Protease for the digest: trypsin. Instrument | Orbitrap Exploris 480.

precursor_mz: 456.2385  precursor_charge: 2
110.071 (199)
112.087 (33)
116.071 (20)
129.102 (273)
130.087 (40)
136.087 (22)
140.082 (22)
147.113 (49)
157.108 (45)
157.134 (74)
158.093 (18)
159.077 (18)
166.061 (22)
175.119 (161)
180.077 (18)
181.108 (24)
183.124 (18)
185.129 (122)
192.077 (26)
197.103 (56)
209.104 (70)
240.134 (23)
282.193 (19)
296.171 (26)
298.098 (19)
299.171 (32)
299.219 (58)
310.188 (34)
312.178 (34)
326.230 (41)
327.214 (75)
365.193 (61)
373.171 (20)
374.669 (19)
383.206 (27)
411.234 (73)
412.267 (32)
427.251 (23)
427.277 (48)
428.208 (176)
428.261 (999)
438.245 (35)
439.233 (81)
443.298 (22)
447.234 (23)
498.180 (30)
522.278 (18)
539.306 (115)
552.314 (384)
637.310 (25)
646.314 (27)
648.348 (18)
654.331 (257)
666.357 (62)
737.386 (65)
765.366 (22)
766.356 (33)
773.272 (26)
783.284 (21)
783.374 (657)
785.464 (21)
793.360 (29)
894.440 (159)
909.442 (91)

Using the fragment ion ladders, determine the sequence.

With m/z 456.2385 and charge 2+, the precursor has a neutral mass of 910.462 Da.

Here is the y series, read from the C-terminus and starting from water plus a proton (19.018):
y1 175.119: +156.101 = R
y2 312.178: +137.059 = H
y4 539.306: +227.128 = a gap consistent with A + R, or L/I + N, or Q + V
y5 654.331: +115.025 = D
y6 783.374: +129.043 = E
Subtract the last y ion from the whole peptide (MH+): 128.10 = K

Putting the steps together: KED<227.128>HR. This is not a full sequence.

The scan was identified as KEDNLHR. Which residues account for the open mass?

227.128 Da is NL, whose residues add up to 227.127.
Its calculated mass is 910.462 Da, and the precursor gives 910.462.

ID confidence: confident
Ions assigned: imm. H (110.071), imm. R-NH3 (112.087), y1-H2O (157.108), y1-NH3 (158.093), y1 (175.119), b2-H2O (240.134), y2 (312.178), internal NLH (365.193), b3 (373.171), p-H2O++ (447.234), y4-NH3 (522.278), y4 (539.306), y5-NH3 (637.310), y5 (654.331), y6-H2O (765.366), y6 (783.374)